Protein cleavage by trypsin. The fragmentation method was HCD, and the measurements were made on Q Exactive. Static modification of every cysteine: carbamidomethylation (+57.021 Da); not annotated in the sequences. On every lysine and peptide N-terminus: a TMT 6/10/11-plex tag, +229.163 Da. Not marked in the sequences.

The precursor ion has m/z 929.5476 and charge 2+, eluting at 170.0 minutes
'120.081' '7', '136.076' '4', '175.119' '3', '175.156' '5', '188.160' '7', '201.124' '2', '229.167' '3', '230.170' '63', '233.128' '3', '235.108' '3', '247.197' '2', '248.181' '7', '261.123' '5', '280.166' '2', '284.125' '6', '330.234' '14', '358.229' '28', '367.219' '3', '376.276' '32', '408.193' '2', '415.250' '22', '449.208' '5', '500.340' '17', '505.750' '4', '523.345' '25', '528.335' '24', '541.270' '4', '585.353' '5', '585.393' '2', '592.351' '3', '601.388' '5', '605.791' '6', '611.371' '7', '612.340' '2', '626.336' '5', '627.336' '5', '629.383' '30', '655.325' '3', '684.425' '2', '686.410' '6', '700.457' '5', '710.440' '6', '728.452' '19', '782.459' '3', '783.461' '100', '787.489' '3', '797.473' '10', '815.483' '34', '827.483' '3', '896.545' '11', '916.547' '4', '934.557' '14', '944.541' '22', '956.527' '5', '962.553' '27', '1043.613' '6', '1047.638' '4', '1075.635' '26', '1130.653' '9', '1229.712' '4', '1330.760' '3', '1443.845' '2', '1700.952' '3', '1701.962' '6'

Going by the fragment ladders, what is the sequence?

The precursor m/z of 929.5476 at charge 2+ translates to a neutral mass of 1857.081 Da.

The y series goes from the C-terminus, and its starting value is water plus a proton (19.018):
y1 376.276: +357.258 = K(+229.16)
y2 523.345: +147.069 = F
y3 686.410: +163.065 = Y
y4 783.461: +97.051 = P
y5 896.545: +113.084 = L/I
y6 1043.613: +147.068 = F
y7 1130.653: +87.040 = S
y8 1229.712: +99.059 = V
y9 1330.760: +101.048 = T
y10 1443.845: +113.085 = L/I
From the last y ion to the intact peptide (MH+): 414.24 = a gap that could be A + N, or G + Q, after taking off the terminal +229.16

The b series is read from the N-terminus and starts from a proton (1.007):
b1 358.229: +357.222 = Q with the terminal +229.16
b2 415.250: +57.021 = G
b3 528.335: +113.085 = L/I
b4 629.383: +101.048 = T
b5 728.452: +99.069 = V
b6 815.483: +87.031 = S
b7 962.553: +147.070 = F
b8 1075.635: +113.082 = L/I

Matched peptide: QGLTVSFIPYFK. Calculated mass: 1857.081 Da. The ladders do not distinguish L from I.

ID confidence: 0.99
Peak identities: 783.461 -> y4; 230.170 -> cleaved tag; 815.483 -> b6; 376.276 -> y1; 629.383 -> b4; 358.229 -> b1; 962.553 -> b7; 1075.635 -> b8; 523.345 -> y2; 528.335 -> b3; 415.250 -> b2; 944.541 -> b7-H2O; 728.452 -> b5; 500.340 -> a3; 330.234 -> a1; 934.557 -> a7; 896.545 -> y5; 797.473 -> b6-H2O; 1130.653 -> y7; 611.371 -> b4-H2O; 120.081 -> imm. F; 710.440 -> b5-H2O; 1043.613 -> y6; 686.410 -> y3; 261.123 -> int. PY; 700.457 -> a5; 601.388 -> a4; 1047.638 -> a8; 136.076 -> imm. Y; 1229.712 -> y8; 787.489 -> a6; 233.128 -> int. PY-CO; 235.108 -> int. SF; 1330.760 -> y9; 201.124 -> int. TV; 408.193 -> int. PYF; 1443.845 -> y10